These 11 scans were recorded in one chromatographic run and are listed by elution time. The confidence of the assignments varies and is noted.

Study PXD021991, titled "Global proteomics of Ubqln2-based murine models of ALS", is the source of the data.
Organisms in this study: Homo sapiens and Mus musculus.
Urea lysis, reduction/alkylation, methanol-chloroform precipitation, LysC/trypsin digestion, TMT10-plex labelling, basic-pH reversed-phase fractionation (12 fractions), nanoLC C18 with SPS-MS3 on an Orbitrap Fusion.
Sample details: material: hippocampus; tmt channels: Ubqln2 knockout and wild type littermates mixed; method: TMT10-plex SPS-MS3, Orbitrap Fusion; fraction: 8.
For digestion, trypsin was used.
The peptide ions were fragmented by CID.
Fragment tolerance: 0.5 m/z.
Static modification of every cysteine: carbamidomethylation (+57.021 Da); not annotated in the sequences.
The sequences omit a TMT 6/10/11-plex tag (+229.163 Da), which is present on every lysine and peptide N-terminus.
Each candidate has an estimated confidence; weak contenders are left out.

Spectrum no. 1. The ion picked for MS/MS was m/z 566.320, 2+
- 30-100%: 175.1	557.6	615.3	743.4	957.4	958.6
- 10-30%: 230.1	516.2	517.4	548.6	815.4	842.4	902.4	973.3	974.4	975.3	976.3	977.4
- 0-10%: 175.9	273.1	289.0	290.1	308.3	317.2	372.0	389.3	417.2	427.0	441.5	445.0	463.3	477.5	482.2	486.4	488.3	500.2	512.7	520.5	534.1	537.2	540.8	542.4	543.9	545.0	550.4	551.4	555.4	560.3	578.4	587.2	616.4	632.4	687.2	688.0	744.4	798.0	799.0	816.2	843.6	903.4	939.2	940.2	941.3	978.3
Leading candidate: SQAVQVDR
ID confidence: 99%
Annotation: {"y(1)": 175.1, "y(2)-NH3": 273.1, "b(1)": 317.2, "y(3)": 389.3, "a(2)": 417.2, "a(3)": 488.3, "y(4)-NH3": 500.2, "b(3)": 516.2, "precursor-H2O++": 557.6, "b(4)": 615.3, "b(5)": 743.4, "b(5) iso1": 744.4, "y(7)": 815.4, "y(7) iso1": 816.2, "b(6)": 842.4, "b(7)": 957.4, "b(7) iso1": 958.6}

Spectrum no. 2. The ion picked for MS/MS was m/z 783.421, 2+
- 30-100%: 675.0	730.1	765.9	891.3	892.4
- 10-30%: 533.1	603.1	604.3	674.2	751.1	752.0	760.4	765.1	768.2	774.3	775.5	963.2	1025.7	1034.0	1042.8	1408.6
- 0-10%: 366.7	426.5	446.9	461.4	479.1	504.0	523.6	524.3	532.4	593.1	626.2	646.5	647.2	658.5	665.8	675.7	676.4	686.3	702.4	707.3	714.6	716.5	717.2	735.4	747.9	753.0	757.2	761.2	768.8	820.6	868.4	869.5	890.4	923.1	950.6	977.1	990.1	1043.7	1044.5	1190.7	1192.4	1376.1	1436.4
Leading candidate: GSSAAAPPSSPPPGR as its M+1 isotope
ID confidence: 98%
Annotation: {"b(4)": 532.4, "y(6)-NH3": 593.1, "b(5)": 603.1, "b(6)": 674.2, "b(8)": 868.4, "y(9)": 891.3}

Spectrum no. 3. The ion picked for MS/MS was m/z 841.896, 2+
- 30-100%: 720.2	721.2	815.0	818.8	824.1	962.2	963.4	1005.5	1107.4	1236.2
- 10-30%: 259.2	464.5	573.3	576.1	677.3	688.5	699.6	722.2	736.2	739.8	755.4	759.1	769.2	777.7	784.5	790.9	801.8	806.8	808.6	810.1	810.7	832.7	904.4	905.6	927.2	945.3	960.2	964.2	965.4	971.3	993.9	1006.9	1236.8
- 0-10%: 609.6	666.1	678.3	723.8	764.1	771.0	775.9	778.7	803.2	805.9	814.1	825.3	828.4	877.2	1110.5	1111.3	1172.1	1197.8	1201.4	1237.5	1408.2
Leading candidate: TELM[Oxidation]PSTTEGDQQ as its M+1 isotope
ID confidence: 45%
Annotation: {"b(3)": 573.3, "y(5)": 576.1, "y(6)": 677.3, "y(6) iso1": 678.3, "b(4)": 720.2, "b(6)": 904.4, "y(9)-NH3": 945.3, "y(9)": 962.2, "b(7)": 1005.5}

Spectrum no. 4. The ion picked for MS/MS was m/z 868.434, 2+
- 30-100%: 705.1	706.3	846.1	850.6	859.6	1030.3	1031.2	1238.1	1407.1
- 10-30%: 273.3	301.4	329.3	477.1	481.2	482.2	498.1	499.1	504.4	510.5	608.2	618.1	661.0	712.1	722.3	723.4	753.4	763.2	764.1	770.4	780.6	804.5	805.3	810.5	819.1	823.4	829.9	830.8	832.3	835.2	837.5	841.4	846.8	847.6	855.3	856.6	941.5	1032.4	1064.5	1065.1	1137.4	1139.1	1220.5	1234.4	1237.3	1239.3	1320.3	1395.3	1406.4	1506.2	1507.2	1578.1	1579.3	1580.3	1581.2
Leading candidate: VSSSDVTCATPPER as its M+1 isotope
ID confidence: 40%
Annotation: {"b(1)": 329.3, "y(4)": 498.1, "b(5)": 705.1, "b(6)": 804.5, "y(9)": 1030.3, "b(10)": 1237.3, "y(13)": 1406.4}

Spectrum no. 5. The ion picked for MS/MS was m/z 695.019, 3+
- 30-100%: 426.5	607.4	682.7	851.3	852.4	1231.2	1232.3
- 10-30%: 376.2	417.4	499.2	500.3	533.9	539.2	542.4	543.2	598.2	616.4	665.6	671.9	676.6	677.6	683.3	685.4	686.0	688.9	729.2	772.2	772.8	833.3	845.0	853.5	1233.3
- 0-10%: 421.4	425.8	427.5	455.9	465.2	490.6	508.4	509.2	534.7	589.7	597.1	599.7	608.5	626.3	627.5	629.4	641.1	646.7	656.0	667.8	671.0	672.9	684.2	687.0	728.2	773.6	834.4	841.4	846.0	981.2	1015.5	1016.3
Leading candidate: NPAEEASSSEPAGSYK as its M+1 isotope
ID confidence: 99%
Annotation: {"y(1)": 376.2, "y(6)++": 426.5, "y(7)++": 490.6, "b(8)-H2O++": 499.2, "b(8)++": 508.4, "y(2)": 539.2, "b(10)-H2O++": 607.4, "b(10)++": 616.4, "y(3)": 626.3, "b(4)": 641.1, "y(4)": 683.3, "y(4) iso1": 684.2, "precursor-H2O+++": 688.9, "b(13)++": 729.2, "b(14)++": 772.8, "y(6)-H2O": 833.3, "b(6)": 841.4, "b(15)-H2O++": 845.0, "y(6)": 851.3, "y(6) iso1": 852.4, "b(8)": 1015.5, "b(8) iso1": 1016.3, "b(10)": 1231.2}

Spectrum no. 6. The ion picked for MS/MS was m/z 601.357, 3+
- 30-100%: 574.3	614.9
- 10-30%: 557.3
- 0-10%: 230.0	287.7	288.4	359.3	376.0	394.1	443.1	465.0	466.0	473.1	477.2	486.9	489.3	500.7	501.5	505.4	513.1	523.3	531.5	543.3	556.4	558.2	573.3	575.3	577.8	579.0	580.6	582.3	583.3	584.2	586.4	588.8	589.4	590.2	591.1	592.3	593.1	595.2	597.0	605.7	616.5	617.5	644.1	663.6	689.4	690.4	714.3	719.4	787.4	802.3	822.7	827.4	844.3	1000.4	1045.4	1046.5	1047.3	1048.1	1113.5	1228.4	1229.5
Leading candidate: GR[Methyl]GSLASGALDPTK
ID confidence: 80%
Annotation: {"y(3)++": 287.7, "y(1)": 376.0, "b(8)++": 465.0, "y(2)": 477.2, "y(3)-H2O": 556.4, "b(10)++ or y(3)-NH3": 557.3, "a(4)": 573.3, "y(3)": 574.3, "y(3) iso1": 575.3, "b(4)-H2O": 583.3, "y(10)-H2O++": 592.3, "b(11)++": 614.9, "y(4)": 689.4, "y(4) iso1": 690.4, "b(5)": 714.3, "y(5)": 802.3}

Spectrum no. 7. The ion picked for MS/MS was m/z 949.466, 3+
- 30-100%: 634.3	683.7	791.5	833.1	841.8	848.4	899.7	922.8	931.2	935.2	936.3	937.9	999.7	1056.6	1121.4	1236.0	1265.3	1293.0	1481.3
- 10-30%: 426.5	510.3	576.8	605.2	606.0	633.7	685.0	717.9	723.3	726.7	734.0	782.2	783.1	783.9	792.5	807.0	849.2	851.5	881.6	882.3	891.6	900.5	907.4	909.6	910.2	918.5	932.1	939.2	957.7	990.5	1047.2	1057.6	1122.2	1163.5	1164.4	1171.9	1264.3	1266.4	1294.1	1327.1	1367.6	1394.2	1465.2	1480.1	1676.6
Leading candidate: ALHTAQVSDNVSETDISNETQNSR as its M+1 isotope
ID confidence: 98%
Annotation: {"b(6)++": 426.5, "b(9)++": 576.8, "y(5)": 605.2, "b(4)-H2O or b(10)++": 634.3, "b(11)++": 683.7, "b(12)-H2O++": 717.9, "b(5)": 723.3, "b(12)++": 726.7, "b(13)++": 791.5, "b(14)-H2O++": 833.1, "b(14)++": 841.8, "y(7)": 848.4, "b(6)": 851.5, "b(15)++": 899.7, "y(8)": 935.2, "b(17)-H2O++": 990.5, "b(17)++": 999.7, "b(18)++": 1056.6, "b(19)++": 1121.4, "y(10)": 1163.5, "y(10) iso1": 1164.4, "b(20)++": 1171.9, "b(21)++": 1236.0, "y(23)-H2O++ or y(11)": 1264.3, "b(22)++": 1293.0}

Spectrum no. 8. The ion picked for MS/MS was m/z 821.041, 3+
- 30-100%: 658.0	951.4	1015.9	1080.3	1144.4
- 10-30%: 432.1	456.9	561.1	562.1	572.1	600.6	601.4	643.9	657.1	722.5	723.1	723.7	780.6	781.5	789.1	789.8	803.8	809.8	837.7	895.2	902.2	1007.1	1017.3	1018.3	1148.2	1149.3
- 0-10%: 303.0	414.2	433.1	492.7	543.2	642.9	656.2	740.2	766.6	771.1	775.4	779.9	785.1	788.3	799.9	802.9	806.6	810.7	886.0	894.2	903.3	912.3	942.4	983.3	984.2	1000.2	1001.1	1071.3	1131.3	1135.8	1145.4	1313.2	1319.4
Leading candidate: HPDFADACGLMNN[Deamidated]NIEEQR
ID confidence: 70%
Other candidates: HPDFADACGLMN[Deamidated]NNIEEQR (confidence 25%); HPDFADACGLMNNN[Deamidated]IEEQR (confidence 5%)
The fragments leave the site open.
Annotation (top candidate): {"y(2)": 303.0, "y(3)-H2O": 414.2, "y(3)": 432.1, "y(3) iso1": 433.1, "b(6)++": 456.9, "y(4)-H2O": 543.2, "y(4)": 561.1, "b(8)++": 572.1, "b(9)++": 600.6, "y(5)-H2O": 656.2, "b(10)++ or y(5)-NH3": 657.1, "b(11)++": 723.1, "y(12)++": 740.2, "y(13)++": 775.4, "b(12)++": 779.9, "y(6)": 788.3, "b(13)++": 837.7, "b(6)": 912.3, "b(15)++": 951.4, "b(7)": 983.3, "y(8)-NH3": 1000.2, "b(16)++": 1015.9, "y(8)": 1017.3, "y(8) iso1": 1018.3, "b(17)++": 1080.3, "y(9)-NH3": 1131.3, "b(18)++": 1144.4, "y(9)": 1148.2, "y(9) iso1": 1149.3}

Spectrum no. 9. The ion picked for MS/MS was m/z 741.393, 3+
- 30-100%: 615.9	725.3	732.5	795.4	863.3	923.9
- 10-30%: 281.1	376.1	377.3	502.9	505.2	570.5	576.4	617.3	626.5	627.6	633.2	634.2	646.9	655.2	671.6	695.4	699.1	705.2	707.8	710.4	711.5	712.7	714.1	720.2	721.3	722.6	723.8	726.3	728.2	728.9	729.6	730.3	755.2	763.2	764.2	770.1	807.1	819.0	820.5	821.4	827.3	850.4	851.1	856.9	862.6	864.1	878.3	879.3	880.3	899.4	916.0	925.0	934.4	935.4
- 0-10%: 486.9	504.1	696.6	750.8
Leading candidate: AITALQDQCLN[Deamidated]MQEK
ID confidence: 45%
Other candidates: AITALQDQ[Deamidated]CLNMQEK (confidence 15%)
Annotation (top candidate): {"y(1)": 376.1, "y(2)": 505.2, "b(9)++": 615.9, "y(3)": 633.2, "y(3) iso1": 634.2, "y(4)": 764.2, "b(12)++": 795.4, "y(11)++": 819.0, "y(5)": 879.3, "y(5) iso1": 880.3, "b(14)++": 923.9}

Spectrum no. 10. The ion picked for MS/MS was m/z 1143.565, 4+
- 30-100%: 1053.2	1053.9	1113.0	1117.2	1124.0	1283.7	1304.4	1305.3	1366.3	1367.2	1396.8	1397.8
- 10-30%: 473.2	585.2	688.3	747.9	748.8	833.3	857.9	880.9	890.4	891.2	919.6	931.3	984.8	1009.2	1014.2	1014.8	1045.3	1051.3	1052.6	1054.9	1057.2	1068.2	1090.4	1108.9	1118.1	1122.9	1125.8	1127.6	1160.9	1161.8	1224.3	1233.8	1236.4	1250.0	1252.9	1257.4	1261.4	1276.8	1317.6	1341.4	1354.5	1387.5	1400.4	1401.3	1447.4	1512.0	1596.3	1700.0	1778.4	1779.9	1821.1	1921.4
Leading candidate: IELPNSTSTEVEM[Oxidation]TPSSEASEPVQN[Deamidated]GNLSHNIEAADAPK as its M+2 isotope
ID confidence: 35%
Annotation: {"y(2)": 473.2, "y(12)++": 747.9, "y(18)++": 1053.2, "y(29)+++": 1090.4, "y(20)++ or y(31)-H2O+++": 1160.9, "y(22)++": 1261.4, "y(10)-H2O": 1276.8, "b(10)-H2O": 1283.7, "y(23)++": 1304.4, "y(25)++": 1396.8, "y(26)++": 1447.4}

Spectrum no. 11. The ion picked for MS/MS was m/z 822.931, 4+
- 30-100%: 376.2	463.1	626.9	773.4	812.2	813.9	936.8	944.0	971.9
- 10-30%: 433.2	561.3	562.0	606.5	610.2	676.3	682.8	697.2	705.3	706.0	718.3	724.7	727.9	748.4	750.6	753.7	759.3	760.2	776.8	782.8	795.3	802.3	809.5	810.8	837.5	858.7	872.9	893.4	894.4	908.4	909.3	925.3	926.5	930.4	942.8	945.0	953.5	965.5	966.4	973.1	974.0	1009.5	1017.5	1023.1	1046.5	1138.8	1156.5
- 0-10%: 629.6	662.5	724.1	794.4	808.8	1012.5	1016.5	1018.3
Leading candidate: TSLPQHVMEPPVGAAAAGTSGSSLDSFSK as its M+1 isotope
ID confidence: 99%
Annotation: {"y(1)": 376.2, "y(2)": 463.1, "y(3)": 610.2, "b(9)++": 626.9, "y(4)": 697.2, "b(12)++": 773.4, "y(5)-NH3": 795.3, "y(5)": 812.2, "b(14)++": 837.5, "b(15)++": 872.9, "b(6)": 893.4, "b(16)++ or y(6)-NH3": 908.4, "y(6)": 925.3, "y(6) iso1": 926.5, "b(17)++": 944.0, "y(7)": 1012.5, "b(19)++": 1023.1, "y(9)": 1156.5}